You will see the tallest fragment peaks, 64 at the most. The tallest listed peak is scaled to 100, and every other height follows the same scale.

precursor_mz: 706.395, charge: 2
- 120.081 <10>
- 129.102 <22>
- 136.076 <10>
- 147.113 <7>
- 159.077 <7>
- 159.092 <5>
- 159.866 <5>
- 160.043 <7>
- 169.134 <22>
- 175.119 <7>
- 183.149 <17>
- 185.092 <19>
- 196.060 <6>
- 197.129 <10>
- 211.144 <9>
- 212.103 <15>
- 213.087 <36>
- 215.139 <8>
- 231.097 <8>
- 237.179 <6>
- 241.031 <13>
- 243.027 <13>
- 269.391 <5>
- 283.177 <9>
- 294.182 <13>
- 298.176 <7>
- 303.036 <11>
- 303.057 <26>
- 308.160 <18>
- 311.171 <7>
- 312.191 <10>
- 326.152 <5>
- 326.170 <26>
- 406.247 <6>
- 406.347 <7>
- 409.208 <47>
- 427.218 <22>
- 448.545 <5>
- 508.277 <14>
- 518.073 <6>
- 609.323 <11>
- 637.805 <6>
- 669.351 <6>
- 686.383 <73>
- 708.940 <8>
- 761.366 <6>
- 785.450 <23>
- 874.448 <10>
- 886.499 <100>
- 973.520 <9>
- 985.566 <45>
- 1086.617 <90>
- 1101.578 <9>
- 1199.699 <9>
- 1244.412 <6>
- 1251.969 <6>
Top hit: DPITVTVPVEVSR (0.99)
Formula: C62H106N16O21
Theoretical neutral mass: 1410.7718 Da
Backbone bonds with an ion: 7 of 12
Measured neutral mass: 1410.775 Da
Termini: one end was not made by the enzyme
Fragment ions: 169.134 is int. VP-CO | 175.119 is y1 | 183.149 is int. PI-CO | 185.092 is a2 | 197.129 is int. VP | 211.144 is int. PI | 213.087 is b2 | 215.139 is int. IT | 294.182 is int. PIT-H2O | 298.176 is a3 | 308.160 is b3-H2O | 312.191 is int. PIT | 326.170 is b3 | 409.208 is b4-H2O | 427.218 is b4 | 508.277 is b5-H2O | 609.323 is b6-H2O | 669.351 is y6-NH3 | 686.383 is y6 | 785.450 is y7 | 886.499 is y8 | 985.566 is y9 | 1086.617 is y10 | 1199.699 is y11

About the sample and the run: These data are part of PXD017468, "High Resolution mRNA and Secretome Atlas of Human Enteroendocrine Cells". The sample material stems from Homo sapiens. Conditioned medium collected 24 h after 10 µM forskolin stimulation; 10 kDa filtrate peptides desalted by C18 and SCX STAGE tips; nano-LC on Poroshell C18 (95 min gradient), Orbitrap HF-X, data-dependent top-15 HCD. The sample: material: organoid conditioned medium; treatment: forskolin; dose: 10 µM; time: 24 h secretion after 5 days differentiation; extract: 10 kDa filtrate, endogenous peptides. Digested with trypsin. Note that fragmentation was by HCD.